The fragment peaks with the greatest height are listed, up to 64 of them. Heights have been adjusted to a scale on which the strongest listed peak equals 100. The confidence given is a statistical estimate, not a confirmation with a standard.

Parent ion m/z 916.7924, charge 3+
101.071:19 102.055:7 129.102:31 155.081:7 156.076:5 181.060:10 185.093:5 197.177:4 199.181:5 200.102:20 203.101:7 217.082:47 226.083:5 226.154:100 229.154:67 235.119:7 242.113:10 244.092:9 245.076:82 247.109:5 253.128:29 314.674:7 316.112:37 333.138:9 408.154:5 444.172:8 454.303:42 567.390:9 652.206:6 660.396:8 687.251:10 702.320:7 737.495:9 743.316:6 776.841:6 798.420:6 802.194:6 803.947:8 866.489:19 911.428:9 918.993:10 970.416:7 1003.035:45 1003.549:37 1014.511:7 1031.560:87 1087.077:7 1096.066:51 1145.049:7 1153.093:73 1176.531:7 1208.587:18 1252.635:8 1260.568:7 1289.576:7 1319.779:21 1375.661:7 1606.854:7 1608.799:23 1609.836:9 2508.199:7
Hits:
- DEAQNEGPATESEAPLKEDGLLPKPL | almost certain, 99%
Modified residues: none; Formula: C118H190N30O45; Theoretical neutral mass: 2747.3501 Da; Error: +1.9 ppm; Explained intensity: 71%; Cleavages seen: 13 of 25; From protein: Cell cycle and apoptosis regulator protein 2 (CCAR2, Q8N163); Location: 600-625; Taxon: Homo sapiens
Fragment matches: int. PK 226.154; y20^2 1031.560; b2 245.076; y22^2 1153.093; y2 229.154; y21^2 1096.066; a2 217.082; y19^2 1003.035; y4 454.303; b3 316.112; y12 1319.779; int. AQ 200.102; Imm-Q 101.071; y23-NH3^2 1208.587; y17^2 918.993; b6 687.251; y5 567.390; y7 737.495; int. NE 244.092; y24^2 1252.635; y15^2 803.947; y12^2 660.396; b4 444.172; int. GP 155.081; Imm-E 102.055; y21-H2O^2 1087.077; int. NE-H2O 226.083

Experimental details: The sample was obtained from Homo sapiens. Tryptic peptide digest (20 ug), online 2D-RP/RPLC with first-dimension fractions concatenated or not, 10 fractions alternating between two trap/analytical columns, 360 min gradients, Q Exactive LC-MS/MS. The sample: fraction: 02. Acquired with HCD fragmentation.